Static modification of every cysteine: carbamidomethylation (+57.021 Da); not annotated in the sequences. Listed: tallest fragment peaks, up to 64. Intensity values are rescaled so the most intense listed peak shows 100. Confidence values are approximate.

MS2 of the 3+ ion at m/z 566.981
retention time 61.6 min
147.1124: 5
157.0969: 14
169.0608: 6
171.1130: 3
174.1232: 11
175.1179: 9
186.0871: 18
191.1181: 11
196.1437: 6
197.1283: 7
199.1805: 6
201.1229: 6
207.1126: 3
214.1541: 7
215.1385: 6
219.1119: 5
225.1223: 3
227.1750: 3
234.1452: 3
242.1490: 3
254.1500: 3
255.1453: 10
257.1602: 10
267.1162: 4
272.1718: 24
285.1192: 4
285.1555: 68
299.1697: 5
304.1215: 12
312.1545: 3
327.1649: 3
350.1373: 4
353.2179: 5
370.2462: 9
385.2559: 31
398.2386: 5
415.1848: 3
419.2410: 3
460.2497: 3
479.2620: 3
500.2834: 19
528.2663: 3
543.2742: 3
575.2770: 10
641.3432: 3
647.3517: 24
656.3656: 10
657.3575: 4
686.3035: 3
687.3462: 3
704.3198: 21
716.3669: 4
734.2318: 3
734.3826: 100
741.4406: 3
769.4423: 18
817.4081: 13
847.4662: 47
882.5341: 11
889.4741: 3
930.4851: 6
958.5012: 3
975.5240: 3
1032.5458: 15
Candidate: KLGEDLLLLEDQNAK (prob. 0.99)
Molecular formula: C74H127N19O26
Monoisotopic mass: 1697.9200 Da
Matched intensity: 16%
Bond coverage: 8 of 14
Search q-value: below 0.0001
Source protein: Myosin heavy chain 14 (MYH14, A0AAA9S4Q7)
Residues: 1094-1108
Taxon: Bos taurus
Precursor neutral mass: 1697.921 Da
Residues the ladder does not order: K1-D5, Q12-A14
Interpreted peaks: {"y6": 704.3198, "b7": 769.4423, "y7": 817.4081, "b8": 882.5341, "b6": 656.3656, "y5": 575.2770, "y2-NH3": 201.1229, "y8": 930.4851, "y1": 147.1124, "b5": 543.2742, "y4": 460.2497, "y6-H2O": 686.3035}

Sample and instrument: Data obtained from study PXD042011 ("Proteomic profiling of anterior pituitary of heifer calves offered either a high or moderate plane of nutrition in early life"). The biological source of the sample is Bos taurus. Conditions of this sample: material: anterior pituitary; time: 21 weeks of age. The proteins were cleaved with trypsin. MS instrument: Q Exactive HF | fragmentation: HCD.